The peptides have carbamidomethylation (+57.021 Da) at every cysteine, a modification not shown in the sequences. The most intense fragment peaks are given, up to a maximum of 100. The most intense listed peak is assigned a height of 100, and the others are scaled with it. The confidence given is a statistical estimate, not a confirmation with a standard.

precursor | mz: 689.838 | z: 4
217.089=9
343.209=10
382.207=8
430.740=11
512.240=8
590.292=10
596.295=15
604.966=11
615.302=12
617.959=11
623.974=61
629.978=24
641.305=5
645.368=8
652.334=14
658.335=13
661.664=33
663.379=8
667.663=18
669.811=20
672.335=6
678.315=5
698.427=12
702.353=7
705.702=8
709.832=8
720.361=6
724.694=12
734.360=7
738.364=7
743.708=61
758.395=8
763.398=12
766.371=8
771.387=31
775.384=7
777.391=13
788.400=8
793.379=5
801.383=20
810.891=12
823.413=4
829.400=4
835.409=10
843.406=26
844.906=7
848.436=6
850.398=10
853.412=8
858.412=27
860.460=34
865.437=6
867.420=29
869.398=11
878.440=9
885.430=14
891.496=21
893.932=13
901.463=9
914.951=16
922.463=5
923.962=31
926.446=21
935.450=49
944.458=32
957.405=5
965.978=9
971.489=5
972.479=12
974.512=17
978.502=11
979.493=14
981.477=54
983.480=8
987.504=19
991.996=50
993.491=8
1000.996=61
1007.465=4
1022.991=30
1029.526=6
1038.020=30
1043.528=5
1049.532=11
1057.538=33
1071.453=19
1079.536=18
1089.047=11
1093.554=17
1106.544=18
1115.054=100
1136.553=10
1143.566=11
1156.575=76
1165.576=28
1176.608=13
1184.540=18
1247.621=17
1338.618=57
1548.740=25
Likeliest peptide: GPLNNW[Dioxidation]ATHLSDPLHTTIIDTFSSS
Posterior probability: 80%
Fragment ions:
810.89  y15^2
867.42  y16^2
382.21  b4
512.24  b9^2
1136.55  b10
1338.62  b12
669.81  b12^2
1548.74  b14
843.41  b15^2
893.93  b16^2
596.30  b16^3
944.46  b17^2
629.98  b17^3
1001.00  b18^2
667.66  b18^3
1057.54  b19^2
1115.05  b20^2
743.71  b20^3
1165.58  b21^2
777.39  b21^3
652.33  y12-H2O^2
858.41  y16-H2O^2
709.83  b13-NH3^2
766.37  b14-NH3^2
885.43  b16-NH3^2
935.45  b17-H2O^2
992.00  b18-H2O^2
1106.54  b20-NH3^2
1156.58  b21-H2O^2

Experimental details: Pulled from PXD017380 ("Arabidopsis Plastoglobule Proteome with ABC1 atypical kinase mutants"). Sample from Arabidopsis thaliana. Experimental condition: strain: Col-0; time: 2.5 weeks growth; medium: soil, 16 hour photoperiod. Digested with trypsin. Instrument for these spectra: Q Exactive.